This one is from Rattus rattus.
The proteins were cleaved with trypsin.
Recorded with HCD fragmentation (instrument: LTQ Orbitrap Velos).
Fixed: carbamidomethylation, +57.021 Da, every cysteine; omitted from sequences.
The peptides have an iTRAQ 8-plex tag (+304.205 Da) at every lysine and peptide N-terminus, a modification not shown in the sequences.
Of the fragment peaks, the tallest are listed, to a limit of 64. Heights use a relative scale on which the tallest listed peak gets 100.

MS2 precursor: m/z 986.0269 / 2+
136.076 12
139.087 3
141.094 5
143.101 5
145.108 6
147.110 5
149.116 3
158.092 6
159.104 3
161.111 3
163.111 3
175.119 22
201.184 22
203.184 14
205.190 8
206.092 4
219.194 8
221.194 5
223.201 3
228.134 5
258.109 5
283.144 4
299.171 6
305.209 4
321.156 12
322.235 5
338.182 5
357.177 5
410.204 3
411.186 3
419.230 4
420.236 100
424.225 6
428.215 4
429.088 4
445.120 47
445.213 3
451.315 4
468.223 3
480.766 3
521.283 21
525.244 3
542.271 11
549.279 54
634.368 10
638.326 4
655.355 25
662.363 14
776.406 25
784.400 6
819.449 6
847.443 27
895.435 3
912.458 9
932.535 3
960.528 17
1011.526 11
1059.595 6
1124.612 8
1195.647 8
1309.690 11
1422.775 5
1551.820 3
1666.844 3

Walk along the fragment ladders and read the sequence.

The precursor appears at m/z 986.0269 with charge 2+; its neutral mass is 1970.039 Da.

Start at 19.018 (water plus a proton) and follow the y series from the C-terminus:
y1 175.119: +156.101 = R
y2 338.182: +163.063 = Y
y4 542.271: +204.089 = perhaps F + G (order unknown)
y5 655.355: +113.084 = L/I
y6 784.400: +129.045 = E
y7 912.458: +128.058 = Q
y8 1011.526: +99.068 = V
y9 1124.612: +113.086 = L/I
y10 1195.647: +71.035 = A
y11 1309.690: +114.043 = N
y12 1422.775: +113.085 = L/I
y13 1551.820: +129.045 = E
From the end of the y ladder to the whole peptide (MH+): 419.23 = D with the terminal +304.21

From a start of one proton (1.007), the b ions read from the N-terminal end:
b1 420.236: +419.229 = D with the terminal +304.21
b2 549.279: +129.043 = E
b3 662.363: +113.084 = L/I
b4 776.406: +114.043 = N
b5 847.443: +71.037 = A
b6 960.528: +113.085 = L/I
b7 1059.595: +99.067 = V

The steps fix DELNALVQEL[gap 204.089]YR, where a mass stands for residues that they leave open. L stands for leucine or isoleucine, which have the same mass.

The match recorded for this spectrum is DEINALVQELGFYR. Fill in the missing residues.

GF accounts for the 204.089 gap (calc. 204.090).
The whole peptide comes to 1970.042 Da, against 1970.039 measured.

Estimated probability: 0.99
Interpreted peaks:
175.119 → y1
338.182 → y2
542.271 → y4
655.355 → y5
784.400 → y6
912.458 → y7
1011.526 → y8
1124.612 → y9
1195.647 → y10
1309.690 → y11
1422.775 → y12
1551.820 → y13
420.236 → b1
549.279 → b2
662.363 → b3
776.406 → b4
847.443 → b5
960.528 → b6
1059.595 → b7
158.092 → y1-NH3
321.156 → y2-NH3
468.223 → y3-NH3
525.244 → y4-NH3
638.326 → y5-NH3
895.435 → y7-NH3
521.283 → a2
634.368 → a3
819.449 → a5
932.535 → a6
228.134 → int. IN
258.109 → int. QE
299.171 → int. INA
357.177 → int. EIN
428.215 → int. EINA
136.076 → imm. Y
305.209 → intact tag